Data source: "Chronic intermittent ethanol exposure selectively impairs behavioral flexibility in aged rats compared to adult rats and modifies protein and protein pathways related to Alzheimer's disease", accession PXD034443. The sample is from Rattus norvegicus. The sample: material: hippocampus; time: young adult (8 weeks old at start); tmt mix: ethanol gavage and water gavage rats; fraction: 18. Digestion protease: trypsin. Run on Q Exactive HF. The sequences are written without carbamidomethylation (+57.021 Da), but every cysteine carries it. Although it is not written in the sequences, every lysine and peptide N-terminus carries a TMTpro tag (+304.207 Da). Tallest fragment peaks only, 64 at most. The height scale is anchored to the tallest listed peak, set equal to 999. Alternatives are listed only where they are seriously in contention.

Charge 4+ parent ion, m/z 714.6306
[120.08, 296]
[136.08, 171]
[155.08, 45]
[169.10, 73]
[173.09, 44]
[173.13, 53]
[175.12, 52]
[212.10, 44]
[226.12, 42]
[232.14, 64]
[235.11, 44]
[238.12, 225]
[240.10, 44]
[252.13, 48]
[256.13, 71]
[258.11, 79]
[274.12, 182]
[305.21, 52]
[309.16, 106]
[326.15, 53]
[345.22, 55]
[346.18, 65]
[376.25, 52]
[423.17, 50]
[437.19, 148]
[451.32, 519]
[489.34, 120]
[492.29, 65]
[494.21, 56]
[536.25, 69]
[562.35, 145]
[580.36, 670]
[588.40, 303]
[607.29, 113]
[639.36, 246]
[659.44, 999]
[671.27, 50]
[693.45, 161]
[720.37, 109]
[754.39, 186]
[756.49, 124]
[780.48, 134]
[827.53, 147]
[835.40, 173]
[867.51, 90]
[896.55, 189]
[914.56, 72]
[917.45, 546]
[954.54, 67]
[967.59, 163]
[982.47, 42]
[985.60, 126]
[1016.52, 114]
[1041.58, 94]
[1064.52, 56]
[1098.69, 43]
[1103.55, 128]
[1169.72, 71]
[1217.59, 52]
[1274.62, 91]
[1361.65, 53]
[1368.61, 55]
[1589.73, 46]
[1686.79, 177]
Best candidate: ALVAPASALAPGGNSGNSVYDFFLGR - 99%
Mass error: -0.2 ppm; Cleavages seen: 23 of 25; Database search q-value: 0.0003; Protein: Delta(14)-sterol reductase TM7SF2 (Tm7sf2, A6HZC6); Protein positions: 152-177; Taxon: Rattus norvegicus; Precursor neutral mass: 2854.493 Da; Residues whose order the peaks leave open: G12-N14
Fragment annotation: imm. F (120.08), imm. Y (136.08), internal-PG (155.08), internal-AP (169.10), y1 (175.12), internal-PGG (212.10), internal-APG (226.12), y2 (232.14), internal-PAS-H2O (238.12), internal-PAS (256.13), intact tag (305.21), internal-PGGN (326.15), y3 (345.22), b1 (376.25), b2 (489.34), y4 (492.29), b3 (588.40), y5 (639.36), b4 (659.44), y6 (754.39), b5 (756.49), b6 (827.53), b7-H2O (896.55), b7 (914.56), y7 (917.45), b8-H2O (967.59), b8 (985.60), y8 (1016.52), b9 (1098.69), y9 (1103.55), b10 (1169.72), y10 (1217.59), y11 (1274.62), y12 (1361.65), y15 (1589.73), y16 (1686.79)